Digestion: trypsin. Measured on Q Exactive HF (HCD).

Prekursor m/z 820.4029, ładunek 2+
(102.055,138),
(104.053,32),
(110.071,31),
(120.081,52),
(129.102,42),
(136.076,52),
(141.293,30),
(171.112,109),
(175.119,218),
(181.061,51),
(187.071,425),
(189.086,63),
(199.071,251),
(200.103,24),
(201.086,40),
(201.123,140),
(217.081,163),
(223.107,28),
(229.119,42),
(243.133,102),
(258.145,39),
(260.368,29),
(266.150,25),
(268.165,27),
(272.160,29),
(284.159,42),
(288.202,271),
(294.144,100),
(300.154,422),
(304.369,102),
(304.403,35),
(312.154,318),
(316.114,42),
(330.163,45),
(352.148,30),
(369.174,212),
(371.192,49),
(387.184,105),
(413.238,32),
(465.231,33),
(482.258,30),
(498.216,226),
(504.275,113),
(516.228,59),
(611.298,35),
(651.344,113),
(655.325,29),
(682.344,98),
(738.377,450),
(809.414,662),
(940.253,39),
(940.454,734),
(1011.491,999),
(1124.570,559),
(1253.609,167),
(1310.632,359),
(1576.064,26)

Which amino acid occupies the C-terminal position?
R = arginine.

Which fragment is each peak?
  102.06 a1
  104.05 immonium M
  120.08 immonium F
  171.11 int. LG
  175.12 y1
  187.07 int. GE
  189.09 a2
  199.07 b2-H2O
  201.12 int. SL
  217.08 b2
  243.13 int. EL
  258.15 int. SLG
  288.20 y2
  300.15 int. LGE
  312.15 b3-H2O
  330.16 b3
  369.17 b4-H2O
  371.19 int. GELA
  387.18 b4
  413.24 int. LGEL
  498.22 b5-H2O
  504.28 y4
  516.23 b5
  611.30 b6-H2O
  651.34 y5
  682.34 b7-H2O
  738.38 y6
  809.41 y7
  940.45 y8
  1011.49 y9
  1124.57 y10
  1253.61 y11
  1310.63 y12

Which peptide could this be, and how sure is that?
1. ESLGELAMASFSELR, 99%

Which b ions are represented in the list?
b2, b3, b4 and b5.

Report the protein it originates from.
Protein translocase subunit SecA (PCOR1329_LOCUS881, A0ABN9P939, Prorocentrum cordatum), residues 1142 to 1156.